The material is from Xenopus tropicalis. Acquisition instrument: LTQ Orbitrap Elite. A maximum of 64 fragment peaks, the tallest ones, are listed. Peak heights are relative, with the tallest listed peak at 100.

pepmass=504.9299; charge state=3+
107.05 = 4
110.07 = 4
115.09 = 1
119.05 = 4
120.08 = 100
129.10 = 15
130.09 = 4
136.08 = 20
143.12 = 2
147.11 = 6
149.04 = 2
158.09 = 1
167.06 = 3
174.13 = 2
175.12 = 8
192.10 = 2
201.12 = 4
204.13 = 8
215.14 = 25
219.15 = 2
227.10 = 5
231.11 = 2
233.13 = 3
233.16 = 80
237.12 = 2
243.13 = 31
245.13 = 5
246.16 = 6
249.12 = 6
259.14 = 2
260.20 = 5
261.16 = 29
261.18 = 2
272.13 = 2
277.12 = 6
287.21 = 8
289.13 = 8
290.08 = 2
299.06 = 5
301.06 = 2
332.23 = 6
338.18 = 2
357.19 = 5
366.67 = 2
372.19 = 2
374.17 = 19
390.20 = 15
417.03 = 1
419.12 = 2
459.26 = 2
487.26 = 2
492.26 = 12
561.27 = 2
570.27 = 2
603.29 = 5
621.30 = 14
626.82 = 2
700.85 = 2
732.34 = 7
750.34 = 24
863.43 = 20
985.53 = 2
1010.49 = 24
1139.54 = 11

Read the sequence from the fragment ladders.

From precursor m/z 504.9299 and charge 3+, the neutral mass comes to 1511.768 Da.

y series | from C-terminus | start H2O + H+ (19.018):
y1 147.11: +128.09 = K
y2 204.13: +57.02 = G
y3 332.23: +128.10 = K
y4 492.26: +160.03 = C(+57.02)
y5 621.30: +129.04 = E
y6 750.34: +129.04 = E
y7 863.43: +113.09 = L/I
y8 1010.49: +147.06 = F
y9 1139.54: +129.05 = E
Last y -> MH+ (whole peptide): 373.24 = an unassigned stretch

Sequence with mass gaps: {373.24}EFLEEC[Carbamidomethyl]KGK. Any L could be I.

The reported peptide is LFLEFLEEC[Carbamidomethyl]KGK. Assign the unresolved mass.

LFL accounts for the 373.24 gap (calc. 373.237).
Calculated mass 1511.769 Da; observed 1511.768 Da.

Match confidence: 99%
Peaks accounted for:
- 120.08: F immonium
- 129.10: y1-H2O
- 130.09: y1-NH3
- 147.11: y1
- 204.13: y2
- 215.14: internal LE-CO
- 233.16: a2
- 243.13: internal LE
- 249.12: internal EF-CO
- 261.16: b2
- 277.12: internal EF
- 289.13: internal C[Carbamidomethyl]K
- 290.08: internal EC[Carbamidomethyl]
- 332.23: y3
- 366.67: y6-H2O++
- 372.19: internal FLE-H2O
- 390.20: internal FLE
- 419.12: internal EEC[Carbamidomethyl]
- 492.26: y4
- 561.27: y9-H2O++
- 570.27: y9++
- 603.29: y5-H2O
- 621.30: y5
- 626.82: y10++
- 732.34: y6-H2O
- 750.34: y6
- 863.43: y7
- 1010.49: y8
- 1139.54: y9